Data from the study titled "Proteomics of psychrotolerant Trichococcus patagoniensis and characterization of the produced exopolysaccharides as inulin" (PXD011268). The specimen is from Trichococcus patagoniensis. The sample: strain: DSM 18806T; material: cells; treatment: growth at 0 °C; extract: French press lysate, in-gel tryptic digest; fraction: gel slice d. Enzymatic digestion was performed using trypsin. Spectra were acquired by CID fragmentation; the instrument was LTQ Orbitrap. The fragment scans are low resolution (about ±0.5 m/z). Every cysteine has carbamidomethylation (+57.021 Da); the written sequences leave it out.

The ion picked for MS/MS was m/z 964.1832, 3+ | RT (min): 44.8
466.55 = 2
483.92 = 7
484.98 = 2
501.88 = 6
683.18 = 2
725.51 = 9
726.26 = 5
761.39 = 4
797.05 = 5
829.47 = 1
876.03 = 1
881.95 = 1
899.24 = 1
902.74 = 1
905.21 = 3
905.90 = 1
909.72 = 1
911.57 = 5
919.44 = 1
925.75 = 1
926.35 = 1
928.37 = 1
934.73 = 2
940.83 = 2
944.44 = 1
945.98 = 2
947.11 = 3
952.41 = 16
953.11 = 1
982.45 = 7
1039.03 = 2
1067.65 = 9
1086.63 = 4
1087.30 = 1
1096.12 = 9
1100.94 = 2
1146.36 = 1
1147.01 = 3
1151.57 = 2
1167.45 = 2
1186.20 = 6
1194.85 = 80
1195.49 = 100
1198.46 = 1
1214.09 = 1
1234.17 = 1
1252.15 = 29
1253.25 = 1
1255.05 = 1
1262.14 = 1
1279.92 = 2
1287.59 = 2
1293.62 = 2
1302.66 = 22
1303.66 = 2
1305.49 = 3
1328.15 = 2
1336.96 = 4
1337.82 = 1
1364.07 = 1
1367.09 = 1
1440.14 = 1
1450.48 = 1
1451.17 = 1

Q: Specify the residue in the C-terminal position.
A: It is lysine (K).

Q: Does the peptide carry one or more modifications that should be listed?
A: Nope.

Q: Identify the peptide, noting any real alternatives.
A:
- ASQTNPTGGILEEAAPIHVSNIMLIDAK (confident, 99%)

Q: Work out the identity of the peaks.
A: y(14)^2 761.39, y(18)^2 982.45, y(19)^2 1039.03, y(20)^2 1067.65, y(21)^2 1096.12, y(22)^2 1147.01, y(23)^2 1195.49, y(24)^2 1252.15, y(25)^2 1302.66, y(26)^3 911.57, y(10)-NH3 1086.63, y(23)-H2O^2 1186.20, b(26)-H2O^2 1328.15